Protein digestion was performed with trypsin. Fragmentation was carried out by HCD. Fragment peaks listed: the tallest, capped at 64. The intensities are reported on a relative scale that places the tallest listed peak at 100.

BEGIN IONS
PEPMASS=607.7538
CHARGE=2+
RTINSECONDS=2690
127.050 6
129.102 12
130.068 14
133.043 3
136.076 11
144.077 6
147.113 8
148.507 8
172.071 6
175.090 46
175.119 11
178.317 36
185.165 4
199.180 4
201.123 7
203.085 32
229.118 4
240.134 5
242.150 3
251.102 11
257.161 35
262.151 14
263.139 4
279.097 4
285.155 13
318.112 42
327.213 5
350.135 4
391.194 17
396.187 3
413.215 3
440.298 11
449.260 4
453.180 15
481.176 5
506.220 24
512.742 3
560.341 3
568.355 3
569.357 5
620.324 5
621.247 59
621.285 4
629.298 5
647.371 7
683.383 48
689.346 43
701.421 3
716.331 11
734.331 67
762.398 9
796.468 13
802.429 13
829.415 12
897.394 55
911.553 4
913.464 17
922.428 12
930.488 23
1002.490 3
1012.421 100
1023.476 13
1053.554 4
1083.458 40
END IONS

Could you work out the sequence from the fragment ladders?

The precursor sits at m/z 607.7538 with charge 2+, so the neutral mass is 1213.493 Da.

y ladder, starting at 19.018 for water plus a proton, read from the C-terminus:
y1 175.119: +156.101 = R
y2 262.151: +87.032 = S
y3 391.194: +129.043 = E
y4 506.220: +115.026 = D
y5 621.247: +115.027 = D
y6 734.331: +113.084 = L/I
y7 897.394: +163.063 = Y
y8 1012.421: +115.027 = D
y9 1083.458: +71.037 = A
Step from the last y ion to MH+: 131.04 = M

In the b series, reading runs from the N-terminus and begins at a proton (1.007):
b2 203.085: +202.078 = tentatively A + M, or D + S, or T + T, order unknown
b3 318.112: +115.027 = D
b4 481.176: +163.064 = Y

The peptide assignment is MADYLDDESR, for which the calculated mass is 1213.492 Da. Telling L from I takes more than these masses.

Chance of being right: 0.99
Peak labels:
136.076 imm. Y
175.090 a2
175.119 y1
201.123 int. LD-CO
203.085 b2
229.118 int. LD
251.102 int. DY-CO
262.151 y2
279.097 int. DY
318.112 b3
350.135 int. ADY
391.194 y3
453.180 a4
481.176 b4
506.220 y4
621.247 y5
734.331 y6
897.394 y7
1012.421 y8
1083.458 y9